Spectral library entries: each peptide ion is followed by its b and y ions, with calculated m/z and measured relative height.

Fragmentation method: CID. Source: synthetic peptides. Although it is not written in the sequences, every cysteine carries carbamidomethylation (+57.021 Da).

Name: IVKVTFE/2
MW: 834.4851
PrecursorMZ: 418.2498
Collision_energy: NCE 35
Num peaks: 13
148.060 6 y1
213.160 27 b2
295.129 8 y2
341.255 1 b3
344.723 2 b6^2
361.708 3 y6^2
396.177 3 y3
440.323 1 b4
495.245 3 y4
541.371 6 b5
623.340 100 y5
688.439 13 b6
722.408 12 y6

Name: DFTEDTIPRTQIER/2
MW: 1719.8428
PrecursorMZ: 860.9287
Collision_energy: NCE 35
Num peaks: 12
450.257 5 y7^2
506.799 2 y8^2
545.304 1 y4
557.322 57 y9^2
614.836 13 y10^2
646.352 4 y5
709.268 2 b6
729.881 3 y12^2
803.415 100 y13^2
899.506 3 y7
1075.505 1 b9
1546.738 8 b13

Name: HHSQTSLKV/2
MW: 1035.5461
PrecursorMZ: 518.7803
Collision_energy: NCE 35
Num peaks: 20
246.181 12 y2
274.176 2 y5^2
275.125 31 b2
296.135 1 b5^2
359.265 5 y3
362.157 2 b3
381.721 4 y7^2
396.193 5 b7^2
446.297 30 y4
450.251 100 y8^2
460.241 99 b8^2
490.216 26 b4
547.345 2 y5
591.263 12 b5
675.404 4 y6
678.295 6 b6
762.436 45 y7
791.379 58 b7
899.495 14 y8
919.474 6 b8

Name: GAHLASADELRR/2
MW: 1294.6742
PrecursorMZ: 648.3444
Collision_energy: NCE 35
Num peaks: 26
266.125 36 b3
304.661 3 b7^2
331.220 1 y2
379.209 28 b4
380.209 4 y6^2
426.696 2 b9^2
444.304 18 y3
450.246 31 b5
459.244 3 y8^2
483.238 1 b10^2
515.786 10 y9^2
537.278 12 b6
561.289 6 b11^2
573.347 100 y4
584.315 28 y10^2
608.315 15 b7
619.834 3 y11^2
688.374 12 y5
723.342 83 b8
759.411 3 y6
846.443 12 y7
852.385 17 b9
917.480 15 y8
965.469 6 b10
1030.564 6 y9
1121.570 37 b11

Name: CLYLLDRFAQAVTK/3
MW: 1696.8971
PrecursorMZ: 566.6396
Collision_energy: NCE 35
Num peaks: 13
248.160 1 y2
274.122 6 b2
437.185 6 b3
460.769 4 y8^2
518.283 5 y9^2
541.279 6 b8^2
546.325 2 y5
550.269 1 b4
574.825 6 y10^2
617.362 1 y6
631.367 15 y11^2
712.898 100 y12^2
769.440 4 y13^2

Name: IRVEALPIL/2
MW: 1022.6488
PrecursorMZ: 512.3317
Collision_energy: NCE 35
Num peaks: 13
245.186 1 y2
270.192 1 b2
341.716 1 b6^2
342.239 77 y3
390.242 81 b7^2
446.784 72 b8^2
455.323 6 y4
498.303 3 b4
569.341 5 b5
682.425 100 b6
754.471 2 y7
779.477 2 b7
892.561 24 b8

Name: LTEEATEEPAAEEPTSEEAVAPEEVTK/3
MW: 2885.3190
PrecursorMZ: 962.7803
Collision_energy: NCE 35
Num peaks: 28
303.161 1 y5^2
476.271 2 y4
544.261 3 b5
601.301 13 y11^2
644.817 2 y12^2
645.309 3 b6
702.367 80 y6
743.867 22 y14^2
773.404 100 y7
774.352 49 b7
808.388 18 y15^2
872.472 25 y8
903.394 49 b8
908.428 7 y17^2
943.509 10 y9
992.473 68 y19^2
1056.995 51 y20^2
1071.484 10 b10
1072.552 11 y10
1121.516 6 y21^2
1142.521 15 b11
1201.595 3 y11
1207.558 3 y23^2
1271.564 26 b12
1288.627 2 y12
1400.606 13 b13
1685.739 1 b16
1814.781 1 b17

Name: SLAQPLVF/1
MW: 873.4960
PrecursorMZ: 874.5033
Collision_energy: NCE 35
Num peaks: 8
265.155 2 y2
400.219 2 b4
475.292 66 y4
497.272 1 b5
603.350 8 y5
610.356 16 b6
674.387 6 y6
709.424 100 b7